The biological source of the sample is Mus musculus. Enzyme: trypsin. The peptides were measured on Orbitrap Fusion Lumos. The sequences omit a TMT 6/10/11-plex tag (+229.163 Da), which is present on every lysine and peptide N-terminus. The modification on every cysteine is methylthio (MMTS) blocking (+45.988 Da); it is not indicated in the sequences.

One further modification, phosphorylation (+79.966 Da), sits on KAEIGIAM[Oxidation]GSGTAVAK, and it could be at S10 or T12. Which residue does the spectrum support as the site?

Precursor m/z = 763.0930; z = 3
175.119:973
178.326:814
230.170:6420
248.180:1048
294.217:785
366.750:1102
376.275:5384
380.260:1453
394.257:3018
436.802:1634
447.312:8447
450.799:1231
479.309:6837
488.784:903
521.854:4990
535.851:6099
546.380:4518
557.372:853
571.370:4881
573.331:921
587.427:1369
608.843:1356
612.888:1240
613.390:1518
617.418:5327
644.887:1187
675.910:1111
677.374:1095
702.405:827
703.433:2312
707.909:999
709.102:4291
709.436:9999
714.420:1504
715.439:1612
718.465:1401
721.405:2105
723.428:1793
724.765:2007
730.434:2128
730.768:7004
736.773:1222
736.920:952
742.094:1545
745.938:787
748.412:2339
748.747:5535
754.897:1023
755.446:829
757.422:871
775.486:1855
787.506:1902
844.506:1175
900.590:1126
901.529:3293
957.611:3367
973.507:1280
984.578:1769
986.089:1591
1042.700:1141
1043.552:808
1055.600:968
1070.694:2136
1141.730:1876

Ion evidence (y5 at 718.465 and y6 at 775.486) fits S10, not T12. The modification is on S10: KAEIGIAM[Oxidation]GS[Phospho]GTAVAK.

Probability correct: 0.99
Fragment annotation:
230.170,intact tag
294.217,b1^2
376.275,y1
394.257,b3^2
447.312,y2
450.799,b4^2
479.309,b5^2
535.851,b6^2
546.380,y3
571.370,b7^2
587.427,b1
617.418,y4
644.887,b8^2
707.909,b10-H3PO4^2
718.465,y5
730.434,parent-H3PO4^3
757.422,parent-NH3^3
775.486,y6
787.506,b3
844.506,y7-H3PO4
900.590,b4
901.529,y8-H3PO4
957.611,b5
1042.700,a6
1070.694,b6
1141.730,b7